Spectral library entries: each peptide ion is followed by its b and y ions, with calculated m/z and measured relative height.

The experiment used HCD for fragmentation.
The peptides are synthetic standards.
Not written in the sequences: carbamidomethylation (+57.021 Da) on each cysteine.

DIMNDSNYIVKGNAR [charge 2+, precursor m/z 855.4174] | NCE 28
175.119, 7 [y1]
229.118, 43 [b2]
360.159, 13 [b3]
417.220, 77 [y4]
545.315, 67 [y5]
561.307, 32 [y10++]
589.229, 6 [b5]
618.820, 6 [y11++]
644.384, 60 [y6]
675.842, 43 [y12++]
732.843, 18 [b13++]
741.362, 100 [y13++]
757.468, 47 [y7]
797.904, 23 [y14++]
920.531, 31 [y8]
953.367, 23 [b8]
1034.574, 28 [y9]
1121.606, 43 [y10]
1350.636, 28 [b12]
1350.676, 28 [y12]
1481.717, 8 [y13]

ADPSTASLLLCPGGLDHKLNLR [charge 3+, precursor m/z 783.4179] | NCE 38
175.119, 24 [y1]
187.071, 7 [b2]
284.124, 5 [b3]
288.203, 5 [y2]
390.746, 8 [y6++]
402.246, 9 [y3]
472.204, 4 [b5]
515.330, 14 [y4]
533.312, 5 [y9++]
561.823, 5 [y10++]
610.349, 58 [y11++]
643.425, 15 [y5]
690.364, 26 [y12++]
746.906, 5 [y13++]
780.484, 59 [y6]
803.448, 5 [y14++]
895.511, 12 [y7]
1008.595, 5 [y8]
1065.616, 9 [y9]
1122.638, 17 [y10]
1219.691, 100 [y11]
1379.721, 25 [y12]
1492.805, 12 [y13]
1605.889, 3 [y14]

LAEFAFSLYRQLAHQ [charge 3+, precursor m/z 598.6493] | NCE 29
147.076, 4 [y1]
185.128, 58 [b2]
284.135, 21 [y2]
314.171, 20 [b3]
355.172, 10 [y3]
376.712, 1 [y6++]
458.243, 3 [y7++]
461.239, 3 [b4]
468.257, 2 [y4]
514.785, 5 [y8++]
532.277, 2 [b5]
558.301, 21 [y9++]
596.315, 1 [y5]
631.836, 36 [y10++]
663.846, 2 [b11++]
667.354, 49 [y11++]
740.888, 65 [y12++]
752.416, 3 [y6]
805.410, 100 [y13++]
840.928, 63 [y14++]
915.480, 5 [y7]
1028.564, 3 [y8]
1115.596, 6 [y9]
1198.625, 3 [b10]
1262.664, 4 [y10]
1326.684, 13 [b11]
1333.701, 2 [y11]

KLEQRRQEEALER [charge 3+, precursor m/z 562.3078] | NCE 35
175.119, 84 [y1]
242.186, 4 [b2]
304.162, 3 [y2]
371.229, 7 [b3]
406.248, 17 [b6++]
417.246, 5 [y3]
488.283, 16 [y4]
515.767, 14 [y8++]
534.799, 27 [b8++]
599.320, 25 [b9++]
617.325, 19 [y5]
634.839, 18 [b10++]
655.389, 4 [b5]
657.847, 22 [y10++]
691.381, 26 [b11++]
722.369, 9 [y11++]
746.368, 7 [y6]
755.902, 100 [b12++]
778.911, 6 [y12++]
874.427, 9 [y7]

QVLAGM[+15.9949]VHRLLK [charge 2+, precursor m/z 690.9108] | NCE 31
147.113, 44 [y1]
228.134, 100 [b2]
260.197, 14 [y2]
341.218, 37 [b3]
373.281, 10 [y3]
412.255, 9 [b4]
485.287, 8 [y8++]
504.774, 11 [b9++]
520.805, 33 [y9++]
529.382, 34 [y4]
561.316, 43 [b10++]
577.347, 69 [y10++]
616.312, 7 [b6]
617.858, 37 [b11++]
626.882, 15 [y11++]
666.441, 50 [y5]
765.509, 27 [y6]
912.545, 10 [y7]
969.566, 62 [y8]
1008.541, 12 [b9]
1040.603, 63 [y9]
1153.687, 74 [y10]

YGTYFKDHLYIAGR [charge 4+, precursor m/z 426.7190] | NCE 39
152.092, 1 [y3++]
175.119, 55 [y1]
208.634, 1 [y4++]
221.092, 17 [b2]
232.140, 25 [y2]
303.178, 100 [y3]
322.140, 11 [b3]
415.238, 12 [y7++]
416.262, 82 [y4]
472.751, 6 [y8++]
506.730, 2 [b8++]
536.799, 10 [y9++]
579.325, 78 [y5]
610.333, 11 [y10++]
691.864, 3 [y11++]
692.409, 26 [y6]
760.366, 1 [b6]
765.375, 1 [b13++]
829.468, 14 [y7]
875.393, 2 [b7]
944.495, 13 [y8]
1012.452, 2 [b8]
1072.590, 3 [y9]
1219.658, 1 [y10]

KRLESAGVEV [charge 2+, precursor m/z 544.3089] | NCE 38
118.086, 19 [y1]
247.129, 5 [y2]
285.203, 3 [b2]
307.685, 1 [b5++]
343.203, 1 [b6++]
371.714, 7 [b7++]
398.287, 1 [b3]
421.248, 5 [b8++]
485.769, 4 [b9++]
527.330, 10 [b4]
614.362, 5 [b5]
685.399, 13 [b6]
742.421, 100 [b7]
841.489, 42 [b8]
970.532, 21 [b9]

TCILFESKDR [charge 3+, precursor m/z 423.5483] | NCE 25
175.119, 7 [y1]
253.140, 22 [y4++]
262.086, 35 [b2]
290.146, 5 [y2]
317.661, 4 [y5++]
375.170, 7 [b3]
391.196, 40 [y6++]
418.241, 5 [y3]
447.738, 64 [y7++]
488.254, 4 [b4]
504.280, 100 [y8++]
505.273, 28 [y4]
584.295, 49 [y9++]
634.315, 24 [y5]
635.322, 8 [b5]
781.384, 44 [y6]
894.468, 20 [y7]

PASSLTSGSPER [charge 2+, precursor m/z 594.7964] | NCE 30
169.097, 79 [b2]
175.119, 17 [y1]
256.129, 30 [b3]
343.161, 20 [b4]
401.214, 9 [y3]
456.245, 18 [b5]
545.268, 31 [y5]
546.270, 7 [y11++]
632.300, 46 [y6]
733.348, 100 [y7]
846.432, 31 [y8]
933.464, 37 [y9]
1020.496, 91 [y10]
1091.533, 40 [y11]

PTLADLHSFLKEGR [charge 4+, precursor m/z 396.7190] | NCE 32
175.119, 14 [y1]
181.095, 15 [y3++]
199.108, 32 [b2]
232.140, 69 [y2]
245.143, 5 [y4++]
312.192, 9 [b3]
325.179, 26 [y8+++]
361.183, 100 [y3]
362.873, 22 [y9+++]
374.703, 14 [b7++]
375.219, 3 [y6++]
418.219, 21 [b8++]
418.735, 34 [y7++]
424.895, 3 [y11+++]
487.264, 63 [y8++]
489.278, 46 [y4]
498.256, 24 [b5]
543.806, 40 [y9++]
601.320, 29 [y10++]
602.362, 35 [y5]
611.340, 4 [b6]
636.838, 87 [y11++]
693.380, 11 [y12++]
749.430, 32 [y6]
836.462, 96 [y7]
973.521, 16 [y8]
982.499, 3 [b9]

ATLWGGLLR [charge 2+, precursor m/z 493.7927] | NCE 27
173.092, 16 [b2]
175.119, 3 [y1]
286.176, 4 [b3]
288.203, 2 [y2]
351.208, 8 [y6++]
401.287, 1 [y3]
407.750, 17 [y7++]
458.309, 11 [y4]
472.255, 6 [b4]
515.330, 100 [y5]
529.277, 2 [b5]
586.298, 1 [b6]
699.382, 1 [b7]
701.409, 85 [y6]
814.493, 23 [y7]
915.541, 1 [y8]

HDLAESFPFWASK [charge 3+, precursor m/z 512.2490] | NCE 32
147.113, 4 [y1]
234.145, 12 [y2]
246.134, 1 [y4++]
253.093, 21 [b2]
283.632, 1 [b5++]
305.182, 13 [y3]
327.148, 2 [b6++]
366.177, 17 [b3]
368.195, 56 [y6++]
437.214, 26 [b4]
441.729, 2 [y7++]
491.261, 31 [y4]
566.257, 28 [b5]
638.330, 26 [y5]
653.289, 48 [b6]
735.382, 100 [y6]
800.357, 9 [b7]
882.451, 3 [y7]
969.483, 3 [y8]
1044.479, 1 [b9]

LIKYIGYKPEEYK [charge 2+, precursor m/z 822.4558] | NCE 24
310.176, 37 [y2]
355.270, 14 [b3]
507.251, 15 [y8++]
518.334, 49 [b4]
631.418, 36 [b5]
665.314, 45 [y5]
709.372, 100 [y11++]
765.914, 14 [y12++]
851.503, 11 [b7]
956.472, 14 [y7]
979.598, 27 [b8]
1013.494, 78 [y8]
1126.578, 53 [y9]
1289.641, 42 [y10]
1334.735, 11 [b11]
1497.799, 16 [b12]